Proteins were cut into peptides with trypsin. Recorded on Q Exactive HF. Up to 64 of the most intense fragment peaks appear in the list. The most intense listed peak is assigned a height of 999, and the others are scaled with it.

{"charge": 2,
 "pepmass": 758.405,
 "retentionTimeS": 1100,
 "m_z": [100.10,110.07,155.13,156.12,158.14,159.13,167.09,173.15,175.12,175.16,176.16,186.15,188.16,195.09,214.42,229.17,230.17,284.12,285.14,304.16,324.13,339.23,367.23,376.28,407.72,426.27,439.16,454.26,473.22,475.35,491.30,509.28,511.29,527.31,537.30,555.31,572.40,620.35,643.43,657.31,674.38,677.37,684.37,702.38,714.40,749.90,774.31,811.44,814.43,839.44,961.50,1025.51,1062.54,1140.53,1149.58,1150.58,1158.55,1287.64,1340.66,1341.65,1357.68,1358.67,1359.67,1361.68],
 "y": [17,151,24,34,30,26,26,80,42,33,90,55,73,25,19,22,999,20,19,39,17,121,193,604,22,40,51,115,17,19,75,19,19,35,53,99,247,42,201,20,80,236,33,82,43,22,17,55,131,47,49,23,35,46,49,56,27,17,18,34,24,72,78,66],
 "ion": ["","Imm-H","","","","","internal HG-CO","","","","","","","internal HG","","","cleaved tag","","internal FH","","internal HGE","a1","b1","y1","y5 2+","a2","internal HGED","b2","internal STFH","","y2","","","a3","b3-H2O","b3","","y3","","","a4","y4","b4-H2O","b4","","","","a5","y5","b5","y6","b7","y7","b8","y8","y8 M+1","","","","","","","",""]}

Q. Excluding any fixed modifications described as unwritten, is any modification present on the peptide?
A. Yes, this peptide carries a TMT 6/10/11-plex tag on the N-terminus and a TMT 6/10/11-plex tag on K9.

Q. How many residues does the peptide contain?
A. Its length is 9 residues.

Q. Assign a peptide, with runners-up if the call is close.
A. [TMT6plex]-HSTFHGEDK[TMT6plex]
Match probability: 99%